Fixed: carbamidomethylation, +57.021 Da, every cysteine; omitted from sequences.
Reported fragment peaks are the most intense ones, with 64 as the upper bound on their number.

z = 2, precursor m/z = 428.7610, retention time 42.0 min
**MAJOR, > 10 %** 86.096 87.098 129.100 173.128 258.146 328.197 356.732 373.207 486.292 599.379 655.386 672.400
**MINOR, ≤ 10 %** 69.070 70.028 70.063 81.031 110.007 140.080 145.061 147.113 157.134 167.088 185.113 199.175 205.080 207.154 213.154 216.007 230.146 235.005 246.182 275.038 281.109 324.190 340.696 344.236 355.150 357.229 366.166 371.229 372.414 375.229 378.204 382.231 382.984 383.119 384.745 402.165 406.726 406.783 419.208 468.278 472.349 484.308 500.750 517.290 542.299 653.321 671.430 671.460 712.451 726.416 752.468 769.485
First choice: EKLEPIK - 35%; else SIGPLEIK - 20%
Different peptides fit this precursor.
Peaks accounted for (top candidate):
y1: 147.113
y4: 486.292
y5: 599.379
b2: 258.146
b3: 371.229
y4-H2O: 468.278
immonium P: 70.063
immonium L/I: 86.096
immonium L/I M+1: 87.098

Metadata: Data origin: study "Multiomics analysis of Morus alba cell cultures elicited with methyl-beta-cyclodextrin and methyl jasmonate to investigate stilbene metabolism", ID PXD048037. Sample: Morus alba. The sample: material: suspension culture cells; extract: total protein, phenol extraction, tryptic digest. The proteins were cleaved with trypsin. Instrument = 6550 iFunnel Q-TOF LC/MS; fragmentation = CID.